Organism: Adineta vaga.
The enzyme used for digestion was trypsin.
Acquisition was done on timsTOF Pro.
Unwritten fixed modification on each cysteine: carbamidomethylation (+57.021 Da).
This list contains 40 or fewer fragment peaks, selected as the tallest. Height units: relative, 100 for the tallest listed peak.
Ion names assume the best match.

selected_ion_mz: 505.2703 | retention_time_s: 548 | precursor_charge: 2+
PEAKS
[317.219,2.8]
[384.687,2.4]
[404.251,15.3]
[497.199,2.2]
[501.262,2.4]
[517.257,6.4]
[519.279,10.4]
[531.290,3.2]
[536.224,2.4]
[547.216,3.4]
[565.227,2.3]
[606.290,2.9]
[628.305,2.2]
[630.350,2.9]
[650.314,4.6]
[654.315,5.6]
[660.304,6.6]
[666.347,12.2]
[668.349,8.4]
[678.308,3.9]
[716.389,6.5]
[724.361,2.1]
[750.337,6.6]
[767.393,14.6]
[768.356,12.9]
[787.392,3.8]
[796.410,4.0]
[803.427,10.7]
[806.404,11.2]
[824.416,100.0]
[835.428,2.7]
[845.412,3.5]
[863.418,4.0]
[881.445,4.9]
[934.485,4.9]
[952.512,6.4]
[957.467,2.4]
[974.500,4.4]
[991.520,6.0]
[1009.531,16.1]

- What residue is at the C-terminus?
  Lysine, K.

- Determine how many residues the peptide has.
  Number of residues: 10.

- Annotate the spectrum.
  {"y(3)": 317.219, "y(4)": 404.251, "y(5)": 519.279, "y(6)": 666.347, "y(7)": 767.393, "y(8)": 824.416, "y(9)": 952.512, "b(6)": 606.290, "b(8)": 750.337, "b(9)": 863.418, "y(5)-18": 501.262, "y(8)-18": 806.404, "b(9)-18": 845.412, "a(9)": 835.428, "parent": 1009.531}

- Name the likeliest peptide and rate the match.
  GKGTFDSGLK
Estimated confidence: high, 99%

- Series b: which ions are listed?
  b6, b8 and b9.

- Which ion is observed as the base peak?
  m/z 824.416 is assigned as y(8), that is, the last 8 residues (GTFDSGLK), charge 1+.